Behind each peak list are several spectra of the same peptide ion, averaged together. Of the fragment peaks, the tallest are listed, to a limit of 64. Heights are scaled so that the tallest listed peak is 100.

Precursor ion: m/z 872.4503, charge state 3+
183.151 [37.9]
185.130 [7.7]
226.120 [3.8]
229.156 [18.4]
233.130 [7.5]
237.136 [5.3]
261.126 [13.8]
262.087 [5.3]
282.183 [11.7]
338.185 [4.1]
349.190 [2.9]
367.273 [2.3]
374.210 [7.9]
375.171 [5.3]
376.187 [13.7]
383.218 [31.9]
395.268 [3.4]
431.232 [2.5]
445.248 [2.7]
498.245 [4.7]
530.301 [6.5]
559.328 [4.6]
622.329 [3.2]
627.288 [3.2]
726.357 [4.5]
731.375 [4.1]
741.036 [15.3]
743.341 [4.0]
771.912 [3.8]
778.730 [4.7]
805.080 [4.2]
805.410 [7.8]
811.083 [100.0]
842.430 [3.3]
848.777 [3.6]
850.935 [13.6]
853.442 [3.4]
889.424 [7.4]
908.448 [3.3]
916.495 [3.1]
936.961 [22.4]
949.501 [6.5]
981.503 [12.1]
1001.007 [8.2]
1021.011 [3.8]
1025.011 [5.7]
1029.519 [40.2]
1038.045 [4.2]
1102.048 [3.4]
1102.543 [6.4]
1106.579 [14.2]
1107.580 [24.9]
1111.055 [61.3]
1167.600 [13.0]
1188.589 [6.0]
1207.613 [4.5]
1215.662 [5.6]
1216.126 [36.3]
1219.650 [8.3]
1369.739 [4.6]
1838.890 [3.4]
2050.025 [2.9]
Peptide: ALPIYGKGDQIRDWLYVEDHAR
Conf.: high
Elemental formula: C119H179N33O34
Share of listed intensity explained: 62%
Cleavages seen: 15 of 21
Assigned peaks: 383.218 is y3, 498.245 is y4, 627.288 is y5, 726.357 is y6, 889.424 is y7, 1188.589 is y9, 850.935 is y13++, 908.448 is y14++, 936.961 is y15++, 1001.007 is y16++, 1029.519 is y17++, 1111.055 is y18++, 1167.600 is y19++, 778.730 is y19+++, 1216.126 is y20++, 811.083 is y20+++, 848.777 is y21+++, 185.130 is b2, 282.183 is b3, 395.268 is b4, 842.430 is y13-NH3++, 1021.011 is y17-NH3++, 1102.048 is y18-H2O++, 1102.543 is y18-NH3++, 1207.613 is y20-NH3++, 367.273 is a4, 349.190 is int(YGK), 374.210 is int(PIY), 431.232 is int(PIYG), 559.328 is int(PIYGK)

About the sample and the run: Origin (species): Escherichia coli. Fragmented using HCD.